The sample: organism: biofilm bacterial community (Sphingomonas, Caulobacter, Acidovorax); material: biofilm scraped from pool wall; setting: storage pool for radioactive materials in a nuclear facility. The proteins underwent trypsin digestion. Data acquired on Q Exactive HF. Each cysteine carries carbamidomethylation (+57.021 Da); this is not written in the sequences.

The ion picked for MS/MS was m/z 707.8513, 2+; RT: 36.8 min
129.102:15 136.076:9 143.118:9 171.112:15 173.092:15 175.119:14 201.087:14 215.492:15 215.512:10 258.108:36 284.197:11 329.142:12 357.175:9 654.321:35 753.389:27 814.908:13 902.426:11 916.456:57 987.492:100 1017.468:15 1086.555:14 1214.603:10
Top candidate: AEGAVAYVTQSYR
Estimated confidence: 99%
PTMs: none
Chemical formula: C62H95N17O21
Matched intensity: 80%
Peak assignments: 175.119 y1, 654.321 y5, 753.389 y6, 916.456 y7, 987.492 y8, 1086.555 y9, 1214.603 y11, 201.087 b2, 258.108 b3, 329.142 b4, 173.092 a2, 143.118 internal AV-28, 171.112 internal AV, 357.175 internal EGAV, 136.076 imm(Y)